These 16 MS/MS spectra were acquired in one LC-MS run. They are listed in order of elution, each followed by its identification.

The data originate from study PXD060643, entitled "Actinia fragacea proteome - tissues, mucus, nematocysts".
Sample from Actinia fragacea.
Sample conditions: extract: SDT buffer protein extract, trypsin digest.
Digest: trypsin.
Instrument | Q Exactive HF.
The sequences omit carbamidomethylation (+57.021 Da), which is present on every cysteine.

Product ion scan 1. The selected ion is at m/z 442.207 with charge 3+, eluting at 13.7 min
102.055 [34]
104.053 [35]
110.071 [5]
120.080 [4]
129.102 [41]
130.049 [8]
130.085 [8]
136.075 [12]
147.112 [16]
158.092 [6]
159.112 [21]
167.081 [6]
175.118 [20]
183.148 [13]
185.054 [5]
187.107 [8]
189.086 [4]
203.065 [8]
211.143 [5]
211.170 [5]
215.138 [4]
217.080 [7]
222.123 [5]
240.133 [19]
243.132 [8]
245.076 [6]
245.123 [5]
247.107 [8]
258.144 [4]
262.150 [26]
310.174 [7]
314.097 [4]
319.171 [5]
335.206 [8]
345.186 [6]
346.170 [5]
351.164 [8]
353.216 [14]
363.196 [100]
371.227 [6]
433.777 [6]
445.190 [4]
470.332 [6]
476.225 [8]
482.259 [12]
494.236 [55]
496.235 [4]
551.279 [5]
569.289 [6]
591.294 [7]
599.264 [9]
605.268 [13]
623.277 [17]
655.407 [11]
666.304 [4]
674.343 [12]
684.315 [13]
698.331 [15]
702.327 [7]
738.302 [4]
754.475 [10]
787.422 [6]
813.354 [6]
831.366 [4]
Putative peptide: EKLESDEMTSR
Confidence in the match: near certain
Mods: none; Cleavages seen: 8 of 10; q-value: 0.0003
Interpreted peaks:
ion	m/z
a1	102.06
imm. M	104.05
y1-NH3	158.09
y1	175.12
int. SD-H2O	185.05
int. TS	189.09
int. SD	203.07
int. LE-CO	215.14
int. ES	217.08
b2-H2O	240.13
int. LE	243.13
int. DE	245.08
y2-NH3	245.12
b2	258.14
y2	262.15
y3-H2O	345.19
y3-NH3	346.17
b3-H2O	353.22
y3	363.20
b3	371.23
int. LESD	445.19
y4-H2O	476.23
b4-H2O	482.26
y4	494.24
b5-H2O	569.29
y5-H2O	605.27
y5	623.28
b6-H2O	684.32
b6	702.33
y6	738.30
b7-H2O	813.35
b7	831.37

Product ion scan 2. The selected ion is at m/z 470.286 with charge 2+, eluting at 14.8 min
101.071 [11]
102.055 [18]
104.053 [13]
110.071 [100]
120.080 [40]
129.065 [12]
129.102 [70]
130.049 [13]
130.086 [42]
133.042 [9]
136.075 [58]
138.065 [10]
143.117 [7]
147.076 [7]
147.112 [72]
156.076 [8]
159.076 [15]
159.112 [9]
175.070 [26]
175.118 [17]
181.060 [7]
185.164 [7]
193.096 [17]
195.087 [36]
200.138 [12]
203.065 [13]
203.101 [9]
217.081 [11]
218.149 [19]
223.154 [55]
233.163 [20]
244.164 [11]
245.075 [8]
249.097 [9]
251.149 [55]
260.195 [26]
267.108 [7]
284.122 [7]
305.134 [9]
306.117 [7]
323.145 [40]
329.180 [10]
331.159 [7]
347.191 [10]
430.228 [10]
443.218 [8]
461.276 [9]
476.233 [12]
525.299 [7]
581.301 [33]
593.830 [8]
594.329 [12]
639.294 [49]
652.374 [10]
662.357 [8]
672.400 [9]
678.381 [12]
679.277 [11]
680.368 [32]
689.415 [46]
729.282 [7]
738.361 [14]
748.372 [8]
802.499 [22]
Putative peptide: HLTTGAVLK
Confidence in the match: near certain
Mods: none; Cleavages seen: 6 of 8; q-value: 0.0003
Interpreted peaks:
ion	m/z
int. GA-CO	101.07
imm. H	110.07
int. GA	129.07
y1-H2O	129.10
y1-NH3	130.09
y1	147.11
int. TG	159.08
int. TT	203.10
a2	223.15
y5++	244.16
b2	251.15
y2	260.20
int. TGAV	329.18
int. TTGA	331.16
precursor-H2O++	461.28
b6	581.30
a7	652.37
b7-H2O	662.36
b7	680.37
y7	689.42
y8	802.50

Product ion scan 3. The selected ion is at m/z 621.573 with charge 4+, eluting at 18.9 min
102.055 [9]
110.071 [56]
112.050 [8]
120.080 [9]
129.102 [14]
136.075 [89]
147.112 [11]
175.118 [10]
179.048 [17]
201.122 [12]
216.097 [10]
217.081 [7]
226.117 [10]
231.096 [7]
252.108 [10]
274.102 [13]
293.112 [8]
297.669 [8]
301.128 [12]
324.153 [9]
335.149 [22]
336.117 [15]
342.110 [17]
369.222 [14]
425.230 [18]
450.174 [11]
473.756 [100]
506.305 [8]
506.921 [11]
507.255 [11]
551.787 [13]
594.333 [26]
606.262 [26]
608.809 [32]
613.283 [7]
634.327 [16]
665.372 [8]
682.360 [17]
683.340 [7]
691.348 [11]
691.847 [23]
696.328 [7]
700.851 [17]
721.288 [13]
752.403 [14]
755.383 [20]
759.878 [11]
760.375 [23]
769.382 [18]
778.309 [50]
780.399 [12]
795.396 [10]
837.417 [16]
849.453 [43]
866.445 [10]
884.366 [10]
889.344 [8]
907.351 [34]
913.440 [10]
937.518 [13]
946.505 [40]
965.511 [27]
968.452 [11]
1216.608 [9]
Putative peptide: TQRPQAPSVHNPSHPPSAPQPPR
Confidence in the match: near certain
Mods: none; Cleavages seen: 13 of 22; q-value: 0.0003
Interpreted peaks:
ion	m/z
imm. H	110.07
y1	175.12
int. PQ	226.12
int. HN	252.11
y5++	297.67
y3	369.22
y8++	425.23
y9++	473.76
y14+++	506.92
y14+++ 13C	507.26
b10++	551.79
y5	594.33
b11++	608.81
y12++	634.33
y6	665.37
b6	682.36
y13++	691.35
b13-H2O++	691.85
b13++	700.85
y7	752.40
y14++	759.88
b14-H2O++	760.38
b14++	769.38
y8	849.45
b8	866.45
a9	937.52
y9	946.51
b9	965.51
b11	1216.61

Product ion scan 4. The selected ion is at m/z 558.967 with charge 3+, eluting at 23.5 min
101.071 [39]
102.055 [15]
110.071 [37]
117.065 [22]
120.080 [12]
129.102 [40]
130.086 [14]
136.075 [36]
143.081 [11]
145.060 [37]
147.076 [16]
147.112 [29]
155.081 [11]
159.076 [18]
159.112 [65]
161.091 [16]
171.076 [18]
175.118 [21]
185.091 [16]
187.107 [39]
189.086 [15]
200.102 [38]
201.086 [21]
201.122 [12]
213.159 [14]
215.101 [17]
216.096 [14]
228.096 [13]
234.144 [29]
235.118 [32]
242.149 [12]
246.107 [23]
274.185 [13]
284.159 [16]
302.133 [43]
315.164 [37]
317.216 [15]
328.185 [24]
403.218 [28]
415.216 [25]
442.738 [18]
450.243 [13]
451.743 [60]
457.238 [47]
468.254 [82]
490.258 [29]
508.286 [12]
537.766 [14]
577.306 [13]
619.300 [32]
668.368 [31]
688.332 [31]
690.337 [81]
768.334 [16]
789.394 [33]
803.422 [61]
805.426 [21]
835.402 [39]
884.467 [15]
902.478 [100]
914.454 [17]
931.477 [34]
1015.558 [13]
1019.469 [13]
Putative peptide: SGTSDVILPHTVPHSK
Confidence in the match: near certain
Mods: none; Cleavages seen: 9 of 15; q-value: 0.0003
Interpreted peaks:
ion	m/z
imm. H	110.07
a2	117.07
y1-H2O	129.10
y1-NH3	130.09
b2	145.06
y1	147.11
b3-H2O	228.10
y2	234.14
b3	246.11
int. SDV	302.13
int. DVI	328.19
y7++	403.22
int. SDVI	415.22
y8-H2O++	442.74
y4-H2O	450.24
y8++	451.74
y4	468.25
y9++	508.29
y6	668.37
y7	805.43
y8-H2O	884.47
y8	902.48
y9	1015.56

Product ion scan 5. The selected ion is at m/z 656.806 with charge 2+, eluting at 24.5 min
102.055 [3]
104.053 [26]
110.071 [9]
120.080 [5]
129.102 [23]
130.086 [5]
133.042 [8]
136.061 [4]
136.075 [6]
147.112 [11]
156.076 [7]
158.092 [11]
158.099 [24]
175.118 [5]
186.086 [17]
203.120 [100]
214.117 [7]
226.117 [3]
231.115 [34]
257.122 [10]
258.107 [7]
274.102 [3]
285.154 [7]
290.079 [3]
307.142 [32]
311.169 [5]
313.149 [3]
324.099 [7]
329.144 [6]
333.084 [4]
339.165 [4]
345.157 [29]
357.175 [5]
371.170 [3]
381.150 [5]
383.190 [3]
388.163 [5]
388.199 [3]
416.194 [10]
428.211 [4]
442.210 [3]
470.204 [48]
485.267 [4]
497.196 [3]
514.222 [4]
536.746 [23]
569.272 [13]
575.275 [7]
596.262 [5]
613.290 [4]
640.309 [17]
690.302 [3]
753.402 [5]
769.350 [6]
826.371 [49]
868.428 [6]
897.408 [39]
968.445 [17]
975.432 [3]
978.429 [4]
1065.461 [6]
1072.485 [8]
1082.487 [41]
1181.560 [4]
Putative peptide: MVNAAGEAVYCK
Confidence in the match: near certain
Mods: only the fixed ones; Cleavages seen: 11 of 11; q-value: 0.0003
Interpreted peaks:
ion	m/z
imm. E	102.06
imm. M	104.05
y1-H2O	129.10
y1-NH3	130.09
imm. C(cam)	133.04
imm. Y	136.08
y1	147.11
int. NA-CO	158.09
int. NA	186.09
a2	203.12
int. VN	214.12
b2	231.12
int. NAA	257.12
int. AGE	258.11
int. VNA	285.15
y2	307.14
int. YC	324.10
int. AAGE	329.14
b3	345.16
int. GEAV	357.18
a4	388.20
b4	416.19
y3	470.20
y4	569.27
y5	640.31
y6	769.35
y7	826.37
y8	897.41
y9	968.45
y10-NH3	1065.46
y10	1082.49
y11	1181.56

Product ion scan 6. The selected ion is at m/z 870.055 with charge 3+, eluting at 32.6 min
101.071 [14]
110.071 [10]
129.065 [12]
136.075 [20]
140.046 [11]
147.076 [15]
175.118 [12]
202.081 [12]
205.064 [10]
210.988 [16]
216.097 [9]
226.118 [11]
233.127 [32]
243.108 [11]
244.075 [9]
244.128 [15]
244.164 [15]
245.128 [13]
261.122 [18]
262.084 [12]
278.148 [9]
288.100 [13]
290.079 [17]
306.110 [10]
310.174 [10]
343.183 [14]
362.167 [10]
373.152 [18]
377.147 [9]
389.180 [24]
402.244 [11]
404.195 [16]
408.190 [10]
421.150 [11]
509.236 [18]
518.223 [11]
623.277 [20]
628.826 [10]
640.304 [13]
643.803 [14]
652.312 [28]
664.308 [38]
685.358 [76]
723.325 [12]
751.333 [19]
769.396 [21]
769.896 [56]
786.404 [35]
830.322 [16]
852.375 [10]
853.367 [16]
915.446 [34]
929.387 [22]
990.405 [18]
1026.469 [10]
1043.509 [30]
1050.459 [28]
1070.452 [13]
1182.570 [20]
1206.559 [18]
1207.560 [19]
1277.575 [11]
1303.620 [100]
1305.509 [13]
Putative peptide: M[Oxidation]GTAPQGSDGSSNVPYQETPADQVR
Confidence in the match: very likely
Mods: oxidation on M1; Cleavages seen: 11 of 24; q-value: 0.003
Interpreted peaks:
ion	m/z
imm. Q	101.07
imm. Y	136.08
y1	175.12
b2	205.06
b3-H2O	288.10
b3	306.11
y6++	343.18
b4	377.15
int. PYQ	389.18
y3	402.24
int. PYQE	518.22
y11-NH3++	643.80
y11++	652.31
y6	685.36
y7	786.40
y8	915.45
y9-NH3	1026.47
y9	1043.51
y10	1206.56
y10 13C	1207.56
y11	1303.62

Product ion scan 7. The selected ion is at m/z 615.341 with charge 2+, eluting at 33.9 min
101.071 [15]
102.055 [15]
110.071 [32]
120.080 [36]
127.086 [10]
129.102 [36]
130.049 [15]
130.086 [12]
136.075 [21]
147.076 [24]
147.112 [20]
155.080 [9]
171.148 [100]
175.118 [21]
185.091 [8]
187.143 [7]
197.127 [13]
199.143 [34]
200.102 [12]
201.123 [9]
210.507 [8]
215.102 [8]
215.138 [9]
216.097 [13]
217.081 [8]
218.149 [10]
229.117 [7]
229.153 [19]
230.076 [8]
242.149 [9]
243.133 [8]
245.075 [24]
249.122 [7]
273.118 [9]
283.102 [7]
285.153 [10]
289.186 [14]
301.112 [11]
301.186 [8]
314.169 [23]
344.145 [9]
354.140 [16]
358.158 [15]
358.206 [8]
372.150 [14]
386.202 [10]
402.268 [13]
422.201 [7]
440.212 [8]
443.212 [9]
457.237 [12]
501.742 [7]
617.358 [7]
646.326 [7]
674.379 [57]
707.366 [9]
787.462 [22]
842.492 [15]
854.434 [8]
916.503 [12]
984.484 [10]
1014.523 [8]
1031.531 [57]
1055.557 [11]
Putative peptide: VVDELGSQLAAK
Confidence in the match: near certain
Mods: none; Cleavages seen: 9 of 11; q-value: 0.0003
Interpreted peaks:
ion	m/z
imm. Q	101.07
imm. E	102.06
y1-H2O	129.10
y1-NH3	130.09
y1	147.11
a2	171.15
b2	199.14
y2-NH3	201.12
int. VD	215.10
int. EL-CO	215.14
int. SQ	216.10
int. DE-CO	217.08
y2	218.15
int. QL	242.15
int. EL	243.13
int. DE	245.08
int. GSQ	273.12
y3	289.19
b3	314.17
int. VDE	344.15
int. DEL	358.16
int. LGSQ	386.20
y4	402.27
b4	443.21
y6	617.36
y7	674.38
y8	787.46
y9	916.50
y10	1031.53
Probable second peptide in the scan: M[Oxidation]TEFFTTGPGK (2+), giving y3 301.19, y4 358.21, y7 707.37, y8 854.43

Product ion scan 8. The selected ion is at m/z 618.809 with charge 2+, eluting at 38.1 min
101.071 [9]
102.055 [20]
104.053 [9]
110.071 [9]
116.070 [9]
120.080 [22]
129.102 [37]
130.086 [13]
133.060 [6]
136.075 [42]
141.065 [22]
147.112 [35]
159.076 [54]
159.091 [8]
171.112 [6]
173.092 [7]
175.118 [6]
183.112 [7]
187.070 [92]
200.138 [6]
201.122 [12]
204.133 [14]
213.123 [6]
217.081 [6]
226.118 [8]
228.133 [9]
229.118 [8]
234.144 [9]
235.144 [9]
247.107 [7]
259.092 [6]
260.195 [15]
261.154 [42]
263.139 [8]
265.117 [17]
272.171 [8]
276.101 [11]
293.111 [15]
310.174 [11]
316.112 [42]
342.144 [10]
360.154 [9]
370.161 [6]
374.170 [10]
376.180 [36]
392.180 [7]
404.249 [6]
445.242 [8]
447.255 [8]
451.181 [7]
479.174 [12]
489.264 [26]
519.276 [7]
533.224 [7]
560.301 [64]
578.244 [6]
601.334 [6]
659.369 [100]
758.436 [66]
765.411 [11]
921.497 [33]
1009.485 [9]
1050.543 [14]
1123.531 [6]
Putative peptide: GEEYVVALDGGK
Confidence in the match: near certain
Mods: none; Cleavages seen: 10 of 11; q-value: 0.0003
Interpreted peaks:
ion	m/z
imm. E	102.06
y1-H2O	129.10
y1-NH3	130.09
imm. Y	136.08
y1	147.11
a2	159.08
int. VA	171.11
b2	187.07
int. LD-CO	201.12
y2	204.13
int. LD	229.12
int. YV-CO	235.14
int. EE	259.09
y3	261.15
int. YV	263.14
int. EY-CO	265.12
int. EY	293.11
b3	316.11
int. EYV-H2O	374.17
y4	376.18
int. EYV	392.18
a4	451.18
b4	479.17
y5	489.26
y6	560.30
b5	578.24
y7	659.37
y8	758.44
y9	921.50
y10	1050.54

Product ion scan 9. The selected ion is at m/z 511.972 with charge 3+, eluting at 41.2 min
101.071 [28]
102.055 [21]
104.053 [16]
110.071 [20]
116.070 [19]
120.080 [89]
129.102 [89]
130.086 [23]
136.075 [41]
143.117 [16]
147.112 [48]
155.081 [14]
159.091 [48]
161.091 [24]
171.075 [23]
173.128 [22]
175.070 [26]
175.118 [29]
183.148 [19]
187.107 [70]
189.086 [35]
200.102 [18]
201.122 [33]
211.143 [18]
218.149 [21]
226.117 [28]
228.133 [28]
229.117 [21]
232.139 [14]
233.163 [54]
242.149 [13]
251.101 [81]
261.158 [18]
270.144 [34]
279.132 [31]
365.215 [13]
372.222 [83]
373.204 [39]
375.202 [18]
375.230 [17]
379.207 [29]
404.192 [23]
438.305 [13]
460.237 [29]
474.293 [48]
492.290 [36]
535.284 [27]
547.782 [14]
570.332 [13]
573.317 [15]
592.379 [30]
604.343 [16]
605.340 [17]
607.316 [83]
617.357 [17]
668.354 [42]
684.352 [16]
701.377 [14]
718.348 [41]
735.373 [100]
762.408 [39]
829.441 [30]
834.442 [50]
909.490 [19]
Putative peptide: KVPLPGLGAQLSPEK
Confidence in the match: near certain
Mods: none; Cleavages seen: 9 of 14; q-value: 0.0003
Interpreted peaks:
ion	m/z
imm. Q	101.07
imm. E	102.06
y1-H2O	129.10
y1-NH3	130.09
y1	147.11
y3++	187.11
b2-NH3	211.14
y3	373.20
b4	438.31
y4	460.24
y5	573.32
b6	592.38
y12++	605.34
y6-NH3	684.35
y6	701.38
y8	829.44

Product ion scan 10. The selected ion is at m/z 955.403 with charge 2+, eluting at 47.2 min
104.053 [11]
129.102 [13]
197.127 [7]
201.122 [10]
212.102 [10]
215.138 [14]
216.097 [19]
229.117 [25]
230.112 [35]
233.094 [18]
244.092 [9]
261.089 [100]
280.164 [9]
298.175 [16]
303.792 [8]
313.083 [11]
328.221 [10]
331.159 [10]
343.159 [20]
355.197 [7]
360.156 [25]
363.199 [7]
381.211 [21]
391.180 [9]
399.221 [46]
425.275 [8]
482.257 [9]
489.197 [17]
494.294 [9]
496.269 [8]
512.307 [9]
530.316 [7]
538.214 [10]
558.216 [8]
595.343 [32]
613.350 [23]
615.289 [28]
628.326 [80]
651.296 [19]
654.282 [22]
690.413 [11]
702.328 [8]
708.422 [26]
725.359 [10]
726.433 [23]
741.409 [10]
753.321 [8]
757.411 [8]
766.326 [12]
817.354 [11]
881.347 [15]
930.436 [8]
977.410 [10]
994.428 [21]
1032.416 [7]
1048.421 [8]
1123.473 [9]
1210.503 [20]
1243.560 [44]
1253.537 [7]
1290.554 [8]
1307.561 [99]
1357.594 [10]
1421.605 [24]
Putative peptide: MEVENPSELDDLM[Oxidation]DEK
Confidence in the match: near certain
Mods: oxidation on M13; Cleavages seen: 12 of 15; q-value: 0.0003
Interpreted peaks:
ion	m/z
imm. M	104.05
y1-H2O	129.10
a2	233.09
b2	261.09
int. VEN	343.16
b3	360.16
y3	391.18
b4	489.20
y4	538.21
y5	651.30
y11++	654.28
y6-CH4SO	702.33
y6	766.33
y7-CH4SO	817.35
y7	881.35
y8-CH4SO	930.44
y8-NH3	977.41
y8	994.43
y9	1123.47
y10	1210.50
y11-CH4SO	1243.56
y11	1307.56
y12-CH4SO	1357.59
y12	1421.61

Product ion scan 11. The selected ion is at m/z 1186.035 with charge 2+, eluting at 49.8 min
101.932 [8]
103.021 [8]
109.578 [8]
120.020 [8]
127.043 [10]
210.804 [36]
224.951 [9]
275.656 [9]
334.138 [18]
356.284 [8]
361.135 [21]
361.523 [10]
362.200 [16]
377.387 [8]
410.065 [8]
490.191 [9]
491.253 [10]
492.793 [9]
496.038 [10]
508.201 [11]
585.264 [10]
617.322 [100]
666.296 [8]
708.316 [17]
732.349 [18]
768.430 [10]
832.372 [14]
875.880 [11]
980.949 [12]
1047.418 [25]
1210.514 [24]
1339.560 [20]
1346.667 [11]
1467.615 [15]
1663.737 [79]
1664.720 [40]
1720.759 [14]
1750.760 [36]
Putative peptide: SSGEFLSPVQEGEEYDPSANTK
Confidence in the match: very likely
Mods: none; Cleavages seen: 10 of 21; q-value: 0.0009
Interpreted peaks:
ion	m/z
int. GEF	334.14
b4	361.14
y3	362.20
b5-H2O	490.19
b5	508.20
y6	617.32
b7	708.32
y7	732.35
y15++	832.37
y16++	875.88
y11	1210.51
y12	1339.56
y13	1467.62
y15	1663.74
y16	1750.76

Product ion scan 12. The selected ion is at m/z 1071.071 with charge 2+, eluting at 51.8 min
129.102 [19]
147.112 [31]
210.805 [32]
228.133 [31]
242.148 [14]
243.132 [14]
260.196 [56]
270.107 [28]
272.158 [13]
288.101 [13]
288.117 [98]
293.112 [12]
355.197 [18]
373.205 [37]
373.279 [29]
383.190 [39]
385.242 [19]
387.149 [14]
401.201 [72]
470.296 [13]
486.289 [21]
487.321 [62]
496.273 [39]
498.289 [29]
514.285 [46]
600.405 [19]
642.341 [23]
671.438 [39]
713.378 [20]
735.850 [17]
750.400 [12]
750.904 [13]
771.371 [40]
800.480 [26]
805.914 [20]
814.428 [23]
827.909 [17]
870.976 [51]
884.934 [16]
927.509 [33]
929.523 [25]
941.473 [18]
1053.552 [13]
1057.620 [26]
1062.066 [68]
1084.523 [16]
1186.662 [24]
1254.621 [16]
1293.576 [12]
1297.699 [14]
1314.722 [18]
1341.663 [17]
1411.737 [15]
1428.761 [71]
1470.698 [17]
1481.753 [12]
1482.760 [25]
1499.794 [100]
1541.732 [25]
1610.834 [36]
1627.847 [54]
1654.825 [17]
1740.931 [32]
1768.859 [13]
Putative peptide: ESALLQANQEKEEAINILK
Confidence in the match: near certain
Mods: none; Cleavages seen: 16 of 18; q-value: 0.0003
Interpreted peaks:
ion	m/z
y1-H2O	129.10
y1	147.11
int. IN	228.13
int. LQ	242.15
y2	260.20
b3-H2O	270.11
int. SAL	272.16
b3	288.12
a4	373.21
y3	373.28
b4-H2O	383.19
int. SALL	385.24
b4	401.20
y4-NH3	470.30
a5	486.29
y4	487.32
b5-H2O	496.27
b5	514.29
y5	600.41
b6	642.34
y6	671.44
b7	713.38
b13++	735.85
y13++	750.40
y13++ 13C	750.90
b14++	771.37
y7	800.48
y14-NH3++	805.91
y14++	814.43
b15++	827.91
y15++	870.98
b16++	884.93
y16++	927.51
y8	929.52
b17++	941.47
y9	1057.62
precursor-H2O++	1062.07
b10	1084.52
y10	1186.66
y11-NH3	1297.70
y11	1314.72
b12	1341.66
y12-NH3	1411.74
y12	1428.76
b13	1470.70
y13-NH3	1482.76
y13	1499.79
b14	1541.73
y14-NH3	1610.83
y14	1627.85
b15	1654.83
y15	1740.93
b16	1768.86

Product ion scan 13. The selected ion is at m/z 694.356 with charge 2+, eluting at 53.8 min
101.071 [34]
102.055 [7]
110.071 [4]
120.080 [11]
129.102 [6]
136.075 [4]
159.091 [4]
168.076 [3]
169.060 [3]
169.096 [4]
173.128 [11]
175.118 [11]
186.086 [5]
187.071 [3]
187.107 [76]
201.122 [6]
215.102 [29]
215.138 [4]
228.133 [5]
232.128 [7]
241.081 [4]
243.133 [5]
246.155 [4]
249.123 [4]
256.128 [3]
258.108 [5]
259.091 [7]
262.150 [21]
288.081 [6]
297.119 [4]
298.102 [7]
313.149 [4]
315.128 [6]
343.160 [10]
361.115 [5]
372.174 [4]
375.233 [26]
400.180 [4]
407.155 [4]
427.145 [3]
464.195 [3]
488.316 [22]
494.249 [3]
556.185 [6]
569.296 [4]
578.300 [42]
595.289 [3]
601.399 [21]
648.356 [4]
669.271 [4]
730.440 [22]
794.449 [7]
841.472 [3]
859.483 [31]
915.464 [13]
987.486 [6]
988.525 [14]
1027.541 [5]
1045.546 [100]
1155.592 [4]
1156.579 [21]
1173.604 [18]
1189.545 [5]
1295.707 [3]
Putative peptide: DVQGEEELLLSR
Confidence in the match: near certain
Mods: none; Cleavages seen: 10 of 11; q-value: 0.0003
Interpreted peaks:
ion	m/z
imm. Q	101.07
imm. E	102.06
int. GE-H2O	169.06
int. LS-CO	173.13
y1	175.12
int. QG	186.09
int. GE	187.07
a2	187.11
int. LS	201.12
b2	215.10
int. EL-CO	215.14
int. VQ	228.13
int. EE-H2O	241.08
int. EL	243.13
int. EE	259.09
y2	262.15
int. QGE-H2O	297.12
int. QGE	315.13
b3	343.16
int. EEL	372.17
y3	375.23
b4	400.18
y4	488.32
y10-H2O++	578.30
y5	601.40
y6	730.44
y7-H2O	841.47
y7	859.48
y8	988.53
y9-H2O	1027.54
y9	1045.55
y10-H2O	1155.59
y10-NH3	1156.58
y10	1173.60

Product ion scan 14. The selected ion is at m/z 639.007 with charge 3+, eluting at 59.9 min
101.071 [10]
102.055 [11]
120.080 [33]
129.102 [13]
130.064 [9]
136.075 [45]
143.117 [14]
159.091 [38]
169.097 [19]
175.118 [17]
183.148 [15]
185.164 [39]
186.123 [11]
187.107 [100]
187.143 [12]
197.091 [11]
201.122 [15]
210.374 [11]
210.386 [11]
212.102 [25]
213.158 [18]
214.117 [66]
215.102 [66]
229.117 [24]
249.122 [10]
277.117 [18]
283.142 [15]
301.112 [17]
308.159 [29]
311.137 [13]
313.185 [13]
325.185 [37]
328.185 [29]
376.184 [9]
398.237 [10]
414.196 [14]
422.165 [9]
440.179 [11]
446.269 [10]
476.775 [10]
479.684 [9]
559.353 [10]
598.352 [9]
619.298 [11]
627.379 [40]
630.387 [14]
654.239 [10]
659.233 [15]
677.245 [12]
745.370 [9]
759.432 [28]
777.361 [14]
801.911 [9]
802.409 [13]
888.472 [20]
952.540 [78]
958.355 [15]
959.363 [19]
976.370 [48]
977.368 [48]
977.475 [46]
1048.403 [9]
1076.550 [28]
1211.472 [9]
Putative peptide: VNVLNDALVSICNAEKR
Confidence in the match: very likely
Mods: only the fixed ones; Cleavages seen: 7 of 16; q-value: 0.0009
Interpreted peaks:
ion	m/z
imm. E	102.06
y1	175.12
a2	186.12
b2-NH3	197.09
b2	214.12
b3	313.19
y13++	745.37
y6	777.36
y14++	801.91
y14++ 13C	802.41
y8	977.48
y9	1076.55

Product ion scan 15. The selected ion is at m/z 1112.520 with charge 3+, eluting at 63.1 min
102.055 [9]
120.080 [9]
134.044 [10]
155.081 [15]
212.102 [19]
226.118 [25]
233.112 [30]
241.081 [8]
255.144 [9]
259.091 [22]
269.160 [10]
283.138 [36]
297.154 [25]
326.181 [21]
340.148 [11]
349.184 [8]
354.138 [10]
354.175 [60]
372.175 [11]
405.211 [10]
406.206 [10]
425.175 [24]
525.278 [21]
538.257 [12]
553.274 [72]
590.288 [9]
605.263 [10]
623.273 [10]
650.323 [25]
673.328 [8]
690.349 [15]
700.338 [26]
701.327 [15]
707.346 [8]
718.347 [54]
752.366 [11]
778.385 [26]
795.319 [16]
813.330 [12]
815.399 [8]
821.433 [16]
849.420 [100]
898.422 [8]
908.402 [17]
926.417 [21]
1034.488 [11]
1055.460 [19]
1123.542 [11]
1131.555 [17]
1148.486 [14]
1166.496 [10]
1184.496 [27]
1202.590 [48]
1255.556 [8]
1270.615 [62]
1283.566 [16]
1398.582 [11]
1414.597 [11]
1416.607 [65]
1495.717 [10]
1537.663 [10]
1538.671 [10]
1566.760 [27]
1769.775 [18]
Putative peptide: LYQGAGGAPPPGGFPGAAPGGAAPGDGGSSGPTIEEVD
Confidence in the match: very likely
Mods: none; Cleavages seen: 11 of 37; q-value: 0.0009
Interpreted peaks:
ion	m/z
imm. E	102.06
imm. F	120.08
y1	134.04
int. PGG	212.10
int. GAP	226.12
y2	233.11
int. GGAP	283.14
int. PGAA	297.15
int. PPPG	349.18
int. PGGAA	354.18
int. IEE	372.18
b3	405.21
int. PPPGG	406.21
int. PPPGGF	553.27
b6	590.29
a8	690.35
b8-H2O	700.34
b8-NH3	701.33
b8	718.35
b9	815.40
b13	1123.54
b14	1270.62
y15-H2O	1398.58
y15	1416.61
b17	1495.72
b18	1566.76
y20	1769.78

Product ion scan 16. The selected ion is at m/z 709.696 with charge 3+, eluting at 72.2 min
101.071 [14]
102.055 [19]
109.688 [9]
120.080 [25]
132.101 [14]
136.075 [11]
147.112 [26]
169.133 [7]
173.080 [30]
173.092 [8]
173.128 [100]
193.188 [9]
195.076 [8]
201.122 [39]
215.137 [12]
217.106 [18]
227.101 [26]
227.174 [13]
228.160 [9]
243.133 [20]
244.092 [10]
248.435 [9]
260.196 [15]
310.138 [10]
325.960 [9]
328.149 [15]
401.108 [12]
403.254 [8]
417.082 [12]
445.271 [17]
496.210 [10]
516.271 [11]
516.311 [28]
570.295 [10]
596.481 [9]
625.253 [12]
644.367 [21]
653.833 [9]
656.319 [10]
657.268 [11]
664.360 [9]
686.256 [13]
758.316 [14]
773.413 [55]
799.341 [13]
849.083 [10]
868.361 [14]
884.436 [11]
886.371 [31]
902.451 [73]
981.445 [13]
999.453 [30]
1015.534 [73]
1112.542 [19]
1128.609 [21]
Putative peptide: SLDDPETAGLILEEQANALK
Confidence in the match: near certain
Mods: none; Cleavages seen: 13 of 19; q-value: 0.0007
Interpreted peaks:
ion	m/z
imm. Q	101.07
imm. E	102.06
y1	147.11
int. TA	173.09
a2	173.13
b2	201.12
int. LE-CO	215.14
int. PE	227.10
int. LI	227.17
int. LE	243.13
y2	260.20
int. PET-H2O	310.14
int. PET	328.15
y4	445.27
y5	516.31
y6	644.37
b6	657.27
b7	758.32
y7	773.41
b9-H2O	868.36
y8-H2O	884.44
b9	886.37
y8	902.45
b10-H2O	981.45
b10	999.45
y9	1015.53
b11	1112.54
y10	1128.61